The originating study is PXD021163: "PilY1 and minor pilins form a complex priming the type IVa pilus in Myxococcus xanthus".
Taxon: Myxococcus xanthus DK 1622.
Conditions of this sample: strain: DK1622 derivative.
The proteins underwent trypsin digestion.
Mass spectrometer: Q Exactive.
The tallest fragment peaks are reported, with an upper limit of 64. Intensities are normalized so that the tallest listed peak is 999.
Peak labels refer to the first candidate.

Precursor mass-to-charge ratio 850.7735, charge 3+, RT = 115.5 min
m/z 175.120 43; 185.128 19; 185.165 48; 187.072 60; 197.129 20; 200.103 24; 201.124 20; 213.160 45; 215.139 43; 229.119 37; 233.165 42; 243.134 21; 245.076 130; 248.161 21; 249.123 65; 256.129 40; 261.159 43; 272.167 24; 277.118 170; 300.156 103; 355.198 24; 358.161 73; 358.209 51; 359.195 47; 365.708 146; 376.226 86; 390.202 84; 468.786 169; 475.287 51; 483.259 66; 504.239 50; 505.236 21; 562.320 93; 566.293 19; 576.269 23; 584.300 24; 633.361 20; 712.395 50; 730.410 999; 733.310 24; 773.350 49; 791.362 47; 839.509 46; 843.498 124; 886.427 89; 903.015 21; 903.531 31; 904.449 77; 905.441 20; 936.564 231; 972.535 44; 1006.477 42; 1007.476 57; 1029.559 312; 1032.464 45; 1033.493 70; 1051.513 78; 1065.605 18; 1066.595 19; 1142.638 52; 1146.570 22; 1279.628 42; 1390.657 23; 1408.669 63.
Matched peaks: 248.161 = y2, 376.226 = y3, 475.287 = y4, 562.320 = y5, 633.361 = y6, 730.410 = y7, 365.708 = y7 2+, 843.498 = y8, 972.535 = y9, 1029.559 = y10, 1142.638 = y11, 277.118 = b2, 390.202 = b3, 576.269 = b5, 791.362 = b8, 904.449 = b9, 1051.513 = b10, 1279.628 = b12, 1408.669 = b13, 358.209 = y3-H2O, 359.195 = y3-NH3, 712.395 = y7-H2O, 773.350 = b8-H2O, 886.427 = b9-H2O, 1033.493 = b10-H2O, 1146.570 = b11-H2O, 1390.657 = b13-H2O, 249.123 = a2, 185.128 = internal LA, 187.072 = internal AD, 197.129 = internal TL-H2O, 201.124 = internal LD-CO, 215.139 = internal TL, 229.119 = internal LD, 233.165 = internal LF-CO, 243.134 = internal EL, 245.076 = internal DE, 256.129 = internal PAS, 261.159 = internal LF, 300.156 = internal LAD, 355.198 = internal PASV, 358.161 = internal LDE, 483.259 = internal PASVQ
Sequence: FELADGGTLFLDEIGEIPASVQTK, secure, 99%
Error: +3.4 ppm
Explained intensity: 79%
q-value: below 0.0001
Protein: Sigma-54 dependent DNA-binding response regulator SasR (sasR, Q1DCW9)
Position in protein: 243-266
Protein's organism: Myxococcus xanthus
Neutral mass: 2549.299 Da